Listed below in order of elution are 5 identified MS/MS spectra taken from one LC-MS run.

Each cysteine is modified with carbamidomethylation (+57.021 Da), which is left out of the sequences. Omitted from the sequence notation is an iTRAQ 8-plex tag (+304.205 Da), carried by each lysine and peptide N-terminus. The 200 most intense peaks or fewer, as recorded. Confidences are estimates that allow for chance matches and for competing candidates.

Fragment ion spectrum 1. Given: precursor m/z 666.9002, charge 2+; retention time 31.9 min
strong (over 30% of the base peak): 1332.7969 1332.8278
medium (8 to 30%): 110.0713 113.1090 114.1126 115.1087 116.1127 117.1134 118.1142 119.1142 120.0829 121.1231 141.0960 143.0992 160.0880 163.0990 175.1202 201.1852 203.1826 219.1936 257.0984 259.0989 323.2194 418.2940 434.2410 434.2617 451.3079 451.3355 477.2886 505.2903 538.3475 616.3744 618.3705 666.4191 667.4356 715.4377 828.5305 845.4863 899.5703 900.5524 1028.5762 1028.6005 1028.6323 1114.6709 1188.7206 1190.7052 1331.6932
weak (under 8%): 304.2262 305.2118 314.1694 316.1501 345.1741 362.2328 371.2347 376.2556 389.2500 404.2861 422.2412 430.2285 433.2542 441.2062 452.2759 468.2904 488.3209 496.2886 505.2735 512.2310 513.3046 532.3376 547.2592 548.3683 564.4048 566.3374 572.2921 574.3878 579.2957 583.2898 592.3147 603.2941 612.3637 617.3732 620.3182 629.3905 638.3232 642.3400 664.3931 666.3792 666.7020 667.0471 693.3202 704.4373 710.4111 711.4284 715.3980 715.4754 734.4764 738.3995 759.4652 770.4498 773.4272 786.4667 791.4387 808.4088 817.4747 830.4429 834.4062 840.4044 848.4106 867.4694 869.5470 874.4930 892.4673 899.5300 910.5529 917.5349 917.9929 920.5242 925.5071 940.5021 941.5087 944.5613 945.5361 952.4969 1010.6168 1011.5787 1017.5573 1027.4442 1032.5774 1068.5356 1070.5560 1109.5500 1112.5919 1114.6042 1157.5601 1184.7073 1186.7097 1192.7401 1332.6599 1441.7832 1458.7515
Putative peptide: EALVQVLTR
Estimated confidence: very likely
Competing matches: none found
Formula: C52[13C]7H105N16[15N]O17
Precursor mass error: -16.6 ppm
Explained intensity: 22%
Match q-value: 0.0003
Peaks accounted for: 113.1090 reporter ion; 114.1126 reporter ion; 115.1087 reporter ion; 116.1127 reporter ion; 117.1134 reporter ion; 118.1142 reporter ion; 119.1142 reporter ion; 175.1202 y1+; 305.2118 cleaved tag; 371.2347 y3-H2O+; 389.2500 y3+; 434.2617 b1+; 477.2886 a2+; 488.3209 y4+; 505.2903 b2+; 616.3744 y5+; 617.3732 y5+ M+1; 618.3705 b3+; 715.4377 y6+; 828.5305 y7+; 845.4863 b5+; 899.5703 y8+; 944.5613 b6+

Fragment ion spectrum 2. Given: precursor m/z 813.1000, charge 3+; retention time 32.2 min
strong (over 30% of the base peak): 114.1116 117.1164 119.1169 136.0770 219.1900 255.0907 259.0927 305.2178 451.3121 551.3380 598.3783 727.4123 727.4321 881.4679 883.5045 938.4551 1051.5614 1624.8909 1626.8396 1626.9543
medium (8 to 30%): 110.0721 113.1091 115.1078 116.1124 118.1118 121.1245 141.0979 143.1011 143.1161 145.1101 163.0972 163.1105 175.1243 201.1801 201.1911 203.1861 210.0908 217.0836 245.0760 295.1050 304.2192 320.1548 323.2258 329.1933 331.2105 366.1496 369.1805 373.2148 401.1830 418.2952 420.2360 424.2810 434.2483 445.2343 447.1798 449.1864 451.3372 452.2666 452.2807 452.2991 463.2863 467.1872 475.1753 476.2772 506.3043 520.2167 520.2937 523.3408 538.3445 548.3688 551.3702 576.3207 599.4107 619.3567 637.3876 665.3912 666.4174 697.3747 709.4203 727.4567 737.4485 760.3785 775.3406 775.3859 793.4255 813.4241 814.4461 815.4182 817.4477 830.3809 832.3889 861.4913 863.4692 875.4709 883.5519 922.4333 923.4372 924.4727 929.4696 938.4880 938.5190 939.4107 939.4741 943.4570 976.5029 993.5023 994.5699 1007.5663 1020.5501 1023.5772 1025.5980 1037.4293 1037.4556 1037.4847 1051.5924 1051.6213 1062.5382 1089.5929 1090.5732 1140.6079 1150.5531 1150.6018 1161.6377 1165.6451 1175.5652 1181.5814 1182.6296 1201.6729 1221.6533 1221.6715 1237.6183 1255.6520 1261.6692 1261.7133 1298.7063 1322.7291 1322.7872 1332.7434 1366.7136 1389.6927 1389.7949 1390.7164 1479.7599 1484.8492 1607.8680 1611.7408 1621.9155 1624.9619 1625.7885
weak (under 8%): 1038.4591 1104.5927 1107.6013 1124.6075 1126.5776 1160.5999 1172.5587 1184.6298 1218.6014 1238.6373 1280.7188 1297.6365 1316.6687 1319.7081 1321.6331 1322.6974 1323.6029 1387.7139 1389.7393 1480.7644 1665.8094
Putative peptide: FVNSEGIMDEQGVEFK
Estimated confidence: near certain
Competing matches: none found
Formula: C94[13C]14H169N25[15N]2O34S
Precursor mass error: +13.3 ppm
Explained intensity: 26%
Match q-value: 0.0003
Peaks accounted for: 113.1091 reporter ion; 114.1116 reporter ion; 115.1078 reporter ion; 116.1124 reporter ion; 117.1164 reporter ion; 118.1118 reporter ion; 119.1169 reporter ion; 424.2810 a1+; 451.3121 y1+; 452.2807 b1+; 551.3380 b2+; 598.3783 y2+; 637.3876 a3+; 665.3912 b3+; 709.4203 y3-H2O+; 727.4321 y3+; 863.4692 b5-H2O+; 881.4679 b5+; 883.5045 y5+; 938.4880 b6+; 993.5023 y15++; 994.5699 y6-NH3+; 1023.5772 a7+; 1051.5614 b7+; 1140.6079 y7+; 1182.6296 b8+; 1237.6183 y8-H2O+; 1238.6373 y8-NH3+; 1255.6520 y8+; 1297.6365 b9+; 1611.7408 b12+

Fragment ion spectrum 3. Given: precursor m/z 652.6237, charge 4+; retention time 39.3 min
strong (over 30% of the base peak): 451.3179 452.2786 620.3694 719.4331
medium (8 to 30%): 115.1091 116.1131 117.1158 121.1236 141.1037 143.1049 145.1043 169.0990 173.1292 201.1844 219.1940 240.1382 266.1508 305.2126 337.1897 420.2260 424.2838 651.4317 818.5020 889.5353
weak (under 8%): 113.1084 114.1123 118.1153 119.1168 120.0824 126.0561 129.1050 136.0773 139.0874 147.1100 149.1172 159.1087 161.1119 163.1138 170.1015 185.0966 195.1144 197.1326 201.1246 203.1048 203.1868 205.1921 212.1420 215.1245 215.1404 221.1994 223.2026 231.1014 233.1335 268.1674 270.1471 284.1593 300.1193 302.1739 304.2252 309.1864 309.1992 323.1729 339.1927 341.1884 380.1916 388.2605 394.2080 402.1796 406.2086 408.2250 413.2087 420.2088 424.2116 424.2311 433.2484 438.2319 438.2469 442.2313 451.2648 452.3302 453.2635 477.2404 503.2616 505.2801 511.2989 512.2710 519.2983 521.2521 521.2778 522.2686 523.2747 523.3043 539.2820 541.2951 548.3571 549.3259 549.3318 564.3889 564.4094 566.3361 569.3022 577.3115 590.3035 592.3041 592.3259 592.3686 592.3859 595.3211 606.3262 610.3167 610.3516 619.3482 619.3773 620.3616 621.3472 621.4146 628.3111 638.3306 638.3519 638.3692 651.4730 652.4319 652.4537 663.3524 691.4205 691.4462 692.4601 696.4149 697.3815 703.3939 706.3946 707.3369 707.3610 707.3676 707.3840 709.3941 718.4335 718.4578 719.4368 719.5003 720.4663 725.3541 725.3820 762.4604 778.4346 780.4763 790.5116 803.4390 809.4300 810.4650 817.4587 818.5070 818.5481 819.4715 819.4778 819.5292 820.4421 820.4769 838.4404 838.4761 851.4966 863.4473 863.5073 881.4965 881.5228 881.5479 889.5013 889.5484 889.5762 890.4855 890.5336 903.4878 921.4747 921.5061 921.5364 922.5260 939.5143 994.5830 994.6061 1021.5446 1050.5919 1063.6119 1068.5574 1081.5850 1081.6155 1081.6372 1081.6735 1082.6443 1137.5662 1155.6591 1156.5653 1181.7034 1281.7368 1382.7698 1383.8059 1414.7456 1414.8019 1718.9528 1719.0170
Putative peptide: FPAVVAPPAATTVSLTESIK
Estimated confidence: near certain
Competing matches: none found
Formula: C106[13C]14H199N27[15N]2O34
Precursor mass error: -18.7 ppm
Explained intensity: 41%
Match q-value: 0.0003
Peaks accounted for: 113.1084 reporter ion; 114.1123 reporter ion; 115.1091 reporter ion; 116.1131 reporter ion; 117.1158 reporter ion; 118.1153 reporter ion; 119.1168 reporter ion; 266.1508 internal APP; 268.1674 internal PAV; 305.2126 cleaved tag; 424.2838 a1+; 438.2319 internal PPAAT; 442.2313 internal PAATT; 451.3179 y1+; 452.2786 b1+; 539.2820 internal PPAATT; 541.2951 internal PAATTV; 549.3318 b2+; 592.3686 a3+; 620.3694 b3+; 691.4462 a4+; 719.4368 b4+; 762.4604 y4-H2O+; 780.4763 y4+; 790.5116 a5+; 818.5070 b5+; 863.5073 y5-H2O+; 881.5228 y5+; 889.5353 b6+; 994.5830 y17++; 994.6061 y6+; 1081.6372 y7+; 1082.6443 y7+ M+1; 1281.7368 y9+

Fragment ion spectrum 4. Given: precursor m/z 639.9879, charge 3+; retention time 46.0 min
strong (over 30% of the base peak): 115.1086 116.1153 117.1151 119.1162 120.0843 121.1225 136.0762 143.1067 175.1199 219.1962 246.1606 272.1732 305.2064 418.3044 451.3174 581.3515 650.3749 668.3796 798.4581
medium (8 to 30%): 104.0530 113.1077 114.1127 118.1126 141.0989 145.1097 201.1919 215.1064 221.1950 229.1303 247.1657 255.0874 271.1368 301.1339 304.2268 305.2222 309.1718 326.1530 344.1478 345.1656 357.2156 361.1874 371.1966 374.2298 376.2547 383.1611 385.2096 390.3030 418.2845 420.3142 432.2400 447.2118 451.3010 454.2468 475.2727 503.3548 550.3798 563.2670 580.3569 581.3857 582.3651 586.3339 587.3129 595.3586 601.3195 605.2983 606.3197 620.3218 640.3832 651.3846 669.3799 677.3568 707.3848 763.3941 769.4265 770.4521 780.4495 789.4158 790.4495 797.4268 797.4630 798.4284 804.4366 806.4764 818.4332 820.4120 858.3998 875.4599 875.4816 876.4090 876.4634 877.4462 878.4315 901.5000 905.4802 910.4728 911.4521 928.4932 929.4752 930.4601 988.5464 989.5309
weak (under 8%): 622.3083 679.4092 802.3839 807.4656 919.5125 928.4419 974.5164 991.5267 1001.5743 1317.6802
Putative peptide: IYSEMIGNVM(+15.99)VDAR
Estimated confidence: very likely
Competing matches: none found
Formula: C75[13C]7H136N21[15N]O26S2
Precursor mass error: -11.7 ppm
Explained intensity: 39%
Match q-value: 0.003
Peaks accounted for: 104.0530 imm(M); 113.1077 reporter ion; 114.1127 reporter ion; 115.1086 reporter ion; 116.1153 reporter ion; 117.1151 reporter ion; 118.1126 reporter ion; 119.1162 reporter ion; 121.1225 reporter ion; 136.0762 imm(Y); 175.1199 y1+; 229.1303 y2-NH3+; 246.1606 y2+; 345.1656 y6-NH3++; 361.1874 y3+; 390.3030 a1+; 418.3044 b1+; 581.3515 b2+; 650.3749 b3-H2O+; 668.3796 b3+; 669.3799 b3+ M+1; 797.4268 b4+; 798.4284 b4+ M+1; 802.3839 y7-H2O+; 820.4120 y7+; 877.4462 y8+; 910.4728 b5-H2O+; 928.4932 b5+

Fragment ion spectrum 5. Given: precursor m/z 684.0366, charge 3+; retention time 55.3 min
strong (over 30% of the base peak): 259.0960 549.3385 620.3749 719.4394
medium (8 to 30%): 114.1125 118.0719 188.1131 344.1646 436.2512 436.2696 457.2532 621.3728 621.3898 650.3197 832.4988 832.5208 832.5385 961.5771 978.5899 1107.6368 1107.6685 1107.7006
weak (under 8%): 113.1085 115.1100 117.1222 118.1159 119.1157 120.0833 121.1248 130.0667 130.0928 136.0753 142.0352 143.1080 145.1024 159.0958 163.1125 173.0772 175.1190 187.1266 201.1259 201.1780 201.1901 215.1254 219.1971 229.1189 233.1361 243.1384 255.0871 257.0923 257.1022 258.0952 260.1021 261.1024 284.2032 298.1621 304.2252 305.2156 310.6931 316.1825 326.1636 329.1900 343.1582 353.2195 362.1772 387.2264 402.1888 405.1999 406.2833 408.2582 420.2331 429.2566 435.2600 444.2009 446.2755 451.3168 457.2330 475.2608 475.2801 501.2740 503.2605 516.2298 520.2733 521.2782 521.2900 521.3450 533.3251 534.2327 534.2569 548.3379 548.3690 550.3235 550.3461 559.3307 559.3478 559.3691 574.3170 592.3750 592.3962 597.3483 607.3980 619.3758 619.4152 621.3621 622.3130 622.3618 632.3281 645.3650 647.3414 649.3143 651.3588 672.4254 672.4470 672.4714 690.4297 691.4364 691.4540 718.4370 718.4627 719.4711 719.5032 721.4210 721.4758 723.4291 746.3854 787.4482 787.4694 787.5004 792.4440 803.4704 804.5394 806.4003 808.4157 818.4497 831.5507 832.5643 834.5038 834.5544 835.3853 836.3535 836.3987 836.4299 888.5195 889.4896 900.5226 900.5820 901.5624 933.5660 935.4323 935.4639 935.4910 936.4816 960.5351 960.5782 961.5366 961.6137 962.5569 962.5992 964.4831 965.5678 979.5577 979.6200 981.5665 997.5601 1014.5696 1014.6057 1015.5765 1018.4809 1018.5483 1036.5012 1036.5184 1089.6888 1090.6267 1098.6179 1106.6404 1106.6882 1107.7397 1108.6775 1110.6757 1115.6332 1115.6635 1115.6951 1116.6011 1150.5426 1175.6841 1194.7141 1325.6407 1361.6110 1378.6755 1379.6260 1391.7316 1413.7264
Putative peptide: TDEWVTNLDLLTGLR
Estimated confidence: very likely
Competing matches: none found
Formula: C84[13C]7H148N23[15N]O29
Precursor mass error: -8.3 ppm
Explained intensity: 11%
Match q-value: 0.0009
Peaks accounted for: 113.1085 reporter ion; 114.1125 reporter ion; 115.1100 reporter ion; 117.1222 reporter ion; 118.1159 reporter ion; 119.1157 reporter ion; 175.1190 y1+; 215.1254 y4-NH3++; 305.2156 cleaved tag; 446.2755 y4+; 521.2900 b2+; 559.3478 y5+; 632.3281 b3-H2O+; 650.3197 b3+; 672.4470 y6+; 787.4694 y7+; 808.4157 a4+; 836.3987 b4+; 935.4910 b5+; 997.5601 y9-NH3+; 1014.6057 y9+; 1036.5184 b6+; 1098.6179 y10-NH3+; 1115.6332 y10+; 1378.6755 b9+

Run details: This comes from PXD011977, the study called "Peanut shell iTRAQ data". The sample was sourced from Arachis hypogaea. Proteins were subjected to digestion with trypsin. The peptides were measured on TripleTOF 5600.